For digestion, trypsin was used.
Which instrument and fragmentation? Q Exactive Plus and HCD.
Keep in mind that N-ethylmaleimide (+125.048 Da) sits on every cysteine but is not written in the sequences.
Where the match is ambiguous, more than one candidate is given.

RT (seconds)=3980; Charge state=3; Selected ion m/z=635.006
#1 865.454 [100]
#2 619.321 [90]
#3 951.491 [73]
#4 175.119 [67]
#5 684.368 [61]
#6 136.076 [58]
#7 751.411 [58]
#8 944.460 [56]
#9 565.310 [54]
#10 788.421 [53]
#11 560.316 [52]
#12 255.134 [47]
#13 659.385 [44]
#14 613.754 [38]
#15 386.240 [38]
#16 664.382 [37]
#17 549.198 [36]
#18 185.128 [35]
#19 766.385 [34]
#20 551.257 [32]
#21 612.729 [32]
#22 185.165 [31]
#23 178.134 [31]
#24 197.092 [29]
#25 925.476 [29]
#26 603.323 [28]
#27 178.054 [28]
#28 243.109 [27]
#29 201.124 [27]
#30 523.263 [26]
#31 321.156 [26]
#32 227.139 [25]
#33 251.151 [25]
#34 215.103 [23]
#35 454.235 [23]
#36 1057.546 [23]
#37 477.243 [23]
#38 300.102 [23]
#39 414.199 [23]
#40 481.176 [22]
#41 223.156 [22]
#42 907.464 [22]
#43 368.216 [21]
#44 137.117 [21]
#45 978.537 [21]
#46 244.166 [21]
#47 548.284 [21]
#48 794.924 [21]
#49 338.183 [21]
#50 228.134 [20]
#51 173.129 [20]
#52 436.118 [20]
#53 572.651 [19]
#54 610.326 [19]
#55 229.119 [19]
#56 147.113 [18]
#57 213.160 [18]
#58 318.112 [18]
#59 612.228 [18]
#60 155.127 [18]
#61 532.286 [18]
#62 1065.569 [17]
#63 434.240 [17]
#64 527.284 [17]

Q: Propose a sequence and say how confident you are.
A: LGSKPSNPGSLNSVNIYR
Confidence: 99%

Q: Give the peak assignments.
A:
mz,ion
136.076,immonium Y
175.119,y1+
321.156,y2-NH3+
338.183,y2+
386.240,b4+
434.240,y3-NH3+
454.235,b10-H2O++
548.284,y4-NH3+
565.310,y4+
610.326,y11++
664.382,y5+
684.368,b7+
751.411,y6+
865.454,y7+
907.464,b10-H2O+
925.476,b10+
978.537,y8+
1065.569,y9+

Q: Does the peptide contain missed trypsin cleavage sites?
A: None.